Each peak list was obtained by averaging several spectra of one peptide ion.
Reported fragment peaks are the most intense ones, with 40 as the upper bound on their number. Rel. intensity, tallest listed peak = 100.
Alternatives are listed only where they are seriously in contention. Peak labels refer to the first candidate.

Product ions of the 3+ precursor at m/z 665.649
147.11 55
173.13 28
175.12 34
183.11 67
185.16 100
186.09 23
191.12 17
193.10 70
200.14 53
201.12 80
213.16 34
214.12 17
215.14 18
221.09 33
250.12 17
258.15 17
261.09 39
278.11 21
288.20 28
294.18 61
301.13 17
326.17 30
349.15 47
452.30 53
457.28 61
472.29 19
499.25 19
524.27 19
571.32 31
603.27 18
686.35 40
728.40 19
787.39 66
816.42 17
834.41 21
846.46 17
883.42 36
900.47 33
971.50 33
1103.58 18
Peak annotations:
m/z 147.11: y1
m/z 457.28: y4
m/z 571.32: y5
m/z 686.35: y6
m/z 787.39: y7
m/z 900.47: y8
m/z 971.50: y9
m/z 221.09: b2
m/z 349.15: b3
m/z 193.10: a2
Top candidate: GYQVN(deam)AQMMALTDNPNVK
Est. probability: 0.99
Elemental formula: C84H135N23O29S2; Calculated monoisotopic mass: 1993.9237 Da; Intensity explained: 33%; Source protein: Ornithine carbamoyltransferase subunit F (argF, P06960); Residues: 253-270; Residues whose order the peaks leave open: G1-Y2, V4-M9, P15-V17

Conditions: Material from Escherichia coli was analysed. How were the ions fragmented? By HCD.